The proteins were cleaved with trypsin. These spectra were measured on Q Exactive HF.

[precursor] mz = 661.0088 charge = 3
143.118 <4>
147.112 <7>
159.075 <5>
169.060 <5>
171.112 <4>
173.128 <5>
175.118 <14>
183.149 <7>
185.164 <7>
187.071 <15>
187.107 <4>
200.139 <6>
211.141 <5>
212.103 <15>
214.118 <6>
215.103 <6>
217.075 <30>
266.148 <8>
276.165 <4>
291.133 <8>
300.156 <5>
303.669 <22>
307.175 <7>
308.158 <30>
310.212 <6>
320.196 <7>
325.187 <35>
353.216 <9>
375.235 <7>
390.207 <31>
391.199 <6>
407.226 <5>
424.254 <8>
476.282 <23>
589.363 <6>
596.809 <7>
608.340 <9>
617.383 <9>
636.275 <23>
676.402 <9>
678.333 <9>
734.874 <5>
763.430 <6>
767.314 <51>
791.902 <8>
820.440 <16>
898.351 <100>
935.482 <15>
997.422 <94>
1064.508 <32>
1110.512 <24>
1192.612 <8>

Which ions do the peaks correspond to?
276.165 -> y2 +RT; 375.235 -> y3 +V; 476.282 -> y4 +T; 589.363 -> y5 +L; 676.402 -> y6 +S; 763.430 -> y7 +S; 820.440 -> y8 +G; 935.482 -> y9 +D; 1064.508 -> y10 +E; 1192.612 -> y11 +K; 596.809 -> y11(2+); 678.333 -> y12(2+) +Y; 734.874 -> y13(2+) +L; 791.902 -> y14(2+) +N; 187.071 -> b2 +EG; 300.156 -> b3 +L; 169.060 -> b2-18; 608.340 -> b6-18; 159.075 -> a2; 391.199 -> int NLY

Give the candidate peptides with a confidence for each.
{"EGLVNLYKEDGSSLTVRT": "very likely, 90%"}
Likely also present: NPIVMMMDSGAR [z=2] - 175.118 -> y1; 212.103 -> b2; 325.187 -> b3; 390.207 -> y4; 424.254 -> b4; 636.275 -> y6; 767.314 -> y7; 898.351 -> y8; 997.422 -> y9; 1110.512 -> y10